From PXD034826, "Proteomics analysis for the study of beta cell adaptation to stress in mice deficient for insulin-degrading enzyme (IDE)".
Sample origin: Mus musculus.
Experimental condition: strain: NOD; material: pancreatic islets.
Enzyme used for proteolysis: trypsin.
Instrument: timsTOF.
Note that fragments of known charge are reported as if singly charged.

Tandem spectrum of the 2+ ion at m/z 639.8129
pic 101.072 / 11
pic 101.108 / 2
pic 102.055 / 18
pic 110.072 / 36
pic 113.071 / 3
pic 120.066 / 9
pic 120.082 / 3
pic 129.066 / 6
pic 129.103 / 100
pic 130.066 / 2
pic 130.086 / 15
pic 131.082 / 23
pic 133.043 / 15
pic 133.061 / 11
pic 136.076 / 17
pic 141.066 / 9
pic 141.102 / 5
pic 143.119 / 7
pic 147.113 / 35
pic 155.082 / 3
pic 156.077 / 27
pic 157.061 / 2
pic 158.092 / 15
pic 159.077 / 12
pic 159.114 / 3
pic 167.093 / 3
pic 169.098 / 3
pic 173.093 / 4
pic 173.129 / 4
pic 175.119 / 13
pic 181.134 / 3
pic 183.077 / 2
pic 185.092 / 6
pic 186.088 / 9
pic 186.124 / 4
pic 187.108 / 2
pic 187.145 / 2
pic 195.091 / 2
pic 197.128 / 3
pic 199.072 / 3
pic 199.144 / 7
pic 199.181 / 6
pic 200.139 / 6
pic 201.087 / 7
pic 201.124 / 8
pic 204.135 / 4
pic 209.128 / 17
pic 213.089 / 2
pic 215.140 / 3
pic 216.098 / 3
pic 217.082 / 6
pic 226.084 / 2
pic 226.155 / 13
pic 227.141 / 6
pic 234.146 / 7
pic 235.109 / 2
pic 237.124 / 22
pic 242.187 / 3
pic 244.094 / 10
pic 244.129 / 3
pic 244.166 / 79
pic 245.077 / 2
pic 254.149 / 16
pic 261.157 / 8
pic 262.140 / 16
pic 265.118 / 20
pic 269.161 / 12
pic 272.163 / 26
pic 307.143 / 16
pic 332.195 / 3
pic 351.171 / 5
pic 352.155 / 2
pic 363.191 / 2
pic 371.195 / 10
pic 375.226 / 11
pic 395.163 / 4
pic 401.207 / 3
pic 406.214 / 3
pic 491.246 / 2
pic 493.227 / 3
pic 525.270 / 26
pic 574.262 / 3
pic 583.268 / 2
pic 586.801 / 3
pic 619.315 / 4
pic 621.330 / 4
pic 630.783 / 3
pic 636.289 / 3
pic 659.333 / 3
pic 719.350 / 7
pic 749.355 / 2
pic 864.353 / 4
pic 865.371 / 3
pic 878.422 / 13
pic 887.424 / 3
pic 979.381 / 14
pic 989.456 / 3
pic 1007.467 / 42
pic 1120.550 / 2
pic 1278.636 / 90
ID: (+57.02)-TIESATQQTDK
Estimated probability: 85%
PTMs: carbamidomethylation on the N-terminus | Formula: C51H87N15O23 | Explained intensity: 40% | Backbone bonds with an ion: 8 of 10 | Source protein: Signal recognition particle subunit SRP72 (Srp72, F8VQC1) | Position in protein: 100-110
Matched peaks: 101.072 Q immonium, 101.108 K immonium, 102.055 E immonium, 129.103 y_1-H2O, 130.086 y_1-NH3, 131.082 a_1, 147.113 y_1, 159.077 b_1, 244.129 y_2-H2O, 244.166 a_2, 254.149 b_2-H2O, 262.140 y_2, 272.163 b_2, 363.191 y_3, 401.207 b_3, 491.246 y_4, 619.315 y_5, 878.422 y_8, 989.456 y_9-H2O, 1007.467 y_9, 1120.550 y_10